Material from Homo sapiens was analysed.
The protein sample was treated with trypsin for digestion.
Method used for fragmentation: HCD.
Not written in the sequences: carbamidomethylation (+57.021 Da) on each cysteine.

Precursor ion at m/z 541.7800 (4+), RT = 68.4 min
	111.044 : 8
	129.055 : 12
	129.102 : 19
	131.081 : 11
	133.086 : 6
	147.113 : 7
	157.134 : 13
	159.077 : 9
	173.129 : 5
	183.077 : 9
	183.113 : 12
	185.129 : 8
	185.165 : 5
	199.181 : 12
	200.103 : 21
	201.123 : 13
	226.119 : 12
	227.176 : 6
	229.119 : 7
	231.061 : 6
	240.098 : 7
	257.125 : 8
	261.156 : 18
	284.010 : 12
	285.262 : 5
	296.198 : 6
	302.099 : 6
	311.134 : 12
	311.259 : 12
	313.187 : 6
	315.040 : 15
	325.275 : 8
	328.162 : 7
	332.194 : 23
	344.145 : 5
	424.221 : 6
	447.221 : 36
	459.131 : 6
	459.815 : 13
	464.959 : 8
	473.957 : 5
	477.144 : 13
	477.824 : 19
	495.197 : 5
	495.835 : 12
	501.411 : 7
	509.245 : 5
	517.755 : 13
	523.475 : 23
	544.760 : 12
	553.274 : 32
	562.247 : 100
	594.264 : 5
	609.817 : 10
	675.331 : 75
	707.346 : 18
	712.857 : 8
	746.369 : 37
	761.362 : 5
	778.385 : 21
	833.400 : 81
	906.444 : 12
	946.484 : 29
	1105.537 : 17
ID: LVHNNEAQQAIISALDDANK, very high, 99%
PTMs: none
Precursor error: -0.5 ppm
Share of listed intensity explained: 75%
Protein: Outer dynein arm-docking complex subunit 4 (ODAD4, Q96NG3)
Residues: 469-488
Taxon: Homo sapiens
Order taken from the database: L1-E6
Peak annotations: 147.113 is y1, 261.156 is y2, 131.081 is y2^2, 332.194 is y3, 447.221 is y4, 562.247 is y5, 675.331 is y6, 746.369 is y7, 833.400 is y8, 946.484 is y9, 707.346 is b6, 778.385 is b7, 906.444 is b8, 517.755 is b9^2, 1105.537 is b10, 553.274 is b10^2, 609.817 is b11^2, 129.102 is y1-H2O, 761.362 is b7-NH3, 509.245 is b9-NH3^2, 544.760 is b10-NH3^2, 185.165 is a2, 157.134 is int(AI-CO), 159.077 is int(SA), 173.129 is int(IS-CO), 183.113 is int(IS-H2O), 185.129 is int(AI), 199.181 is int(II-CO), 200.103 is int(AQ), 201.123 is int(IS), 227.176 is int(II), 229.119 is int(LD), 231.061 is int(DD), 257.125 is int(QQ), 302.099 is int(DDA), 313.187 is int(QAI), 328.162 is int(AQQ), 344.145 is int(LDD), 495.197 is int(HNNE)